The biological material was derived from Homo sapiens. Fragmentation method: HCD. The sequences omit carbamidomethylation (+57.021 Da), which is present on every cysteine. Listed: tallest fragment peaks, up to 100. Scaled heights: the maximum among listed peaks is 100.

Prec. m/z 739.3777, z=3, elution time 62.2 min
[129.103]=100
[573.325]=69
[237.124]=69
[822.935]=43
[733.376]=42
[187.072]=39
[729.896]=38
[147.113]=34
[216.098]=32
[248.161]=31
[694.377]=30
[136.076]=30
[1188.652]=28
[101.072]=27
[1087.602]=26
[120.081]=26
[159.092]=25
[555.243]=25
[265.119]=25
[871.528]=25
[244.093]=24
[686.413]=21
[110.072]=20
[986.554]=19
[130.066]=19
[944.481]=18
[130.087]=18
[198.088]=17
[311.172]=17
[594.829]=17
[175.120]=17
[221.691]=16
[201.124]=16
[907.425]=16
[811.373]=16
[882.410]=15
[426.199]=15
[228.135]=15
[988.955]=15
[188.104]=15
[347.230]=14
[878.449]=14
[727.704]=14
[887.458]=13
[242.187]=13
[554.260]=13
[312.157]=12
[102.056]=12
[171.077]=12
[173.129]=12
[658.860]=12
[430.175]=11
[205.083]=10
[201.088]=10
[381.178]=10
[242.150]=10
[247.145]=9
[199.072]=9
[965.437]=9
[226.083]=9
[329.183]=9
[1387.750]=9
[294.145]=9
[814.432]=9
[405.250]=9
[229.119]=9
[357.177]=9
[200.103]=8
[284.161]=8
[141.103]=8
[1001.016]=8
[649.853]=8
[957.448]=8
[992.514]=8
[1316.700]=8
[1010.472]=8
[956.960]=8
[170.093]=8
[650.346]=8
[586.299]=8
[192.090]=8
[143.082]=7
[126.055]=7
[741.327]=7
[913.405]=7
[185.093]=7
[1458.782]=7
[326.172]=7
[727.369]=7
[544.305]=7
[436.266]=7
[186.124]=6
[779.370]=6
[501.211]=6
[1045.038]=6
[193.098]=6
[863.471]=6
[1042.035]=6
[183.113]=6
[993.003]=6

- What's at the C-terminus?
  K = lysine.

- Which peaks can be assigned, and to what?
  147.113 → y1 +K
248.161 → y2 +T
347.230 → y3 +V
573.325 → y5 +PE
686.413 → y6 +L
871.528 → y8 +GK
436.266 → y8(2+)
986.554 → y9 +D
1087.602 → y10 +T
544.305 → y10(2+)
1188.652 → y11 +T
594.829 → y11(2+)
1316.700 → y12 +Q
658.860 → y12(2+)
1387.750 → y13 +A
694.377 → y13(2+)
1458.782 → y14 +A
729.896 → y14(2+)
822.935 → y15(2+) +W
887.458 → y16(2+) +E
944.481 → y17(2+) +N
1001.016 → y18(2+) +I
216.098 → b2 +QS
329.183 → b3 +I
129.103 → y1-H2O
130.087 → y1-NH3
649.853 → y12-H2O(2+)
650.346 → y12-NH3(2+)
878.449 → y16-H2O(2+)
992.514 → y18-NH3(2+)
198.088 → b2-H2O
199.072 → b2-NH3
311.172 → b3-H2O
312.157 → b3-NH3
426.199 → b4-NH3
554.260 → b5-H2O
555.243 → b5-NH3
741.327 → b6-NH3
811.373 → b7-H2O
882.410 → b8-H2O
1010.472 → b9-H2O
101.072 → a1
188.104 → a2
733.376 → prec-H2O(3+)
143.082 → int(AA)
173.129 → int(SI-CO)
183.113 → int(SI-H2O)
186.124 → int(GK)
200.103 → int(AQ)
201.124 → int(SI)
226.083 → int(NE-H2O)
228.135 → int(IN)
229.119 → int(EV)
242.187 → int(KL)
244.093 → int(NE)
326.172 → int(PEV)
357.177 → int(INE)
430.175 → int(NEW)
501.211 → int(NEWA)
102.056 → imm(E)
159.092 → imm(W)

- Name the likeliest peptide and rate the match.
  QSINEWAAQTTDGKLPEVTK
Confidence: 0.99

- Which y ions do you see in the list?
  y1, y2, y3, y5, y6, y8, y9, y10, y11, y12, y13, y14, y15, y16, y17 and y18.

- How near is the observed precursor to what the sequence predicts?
  Calculated m/z: 739.3780; error: -0.4 ppm.

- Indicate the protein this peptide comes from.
  Serpin H1 (SERPINH1, P50454), residues 171 to 190.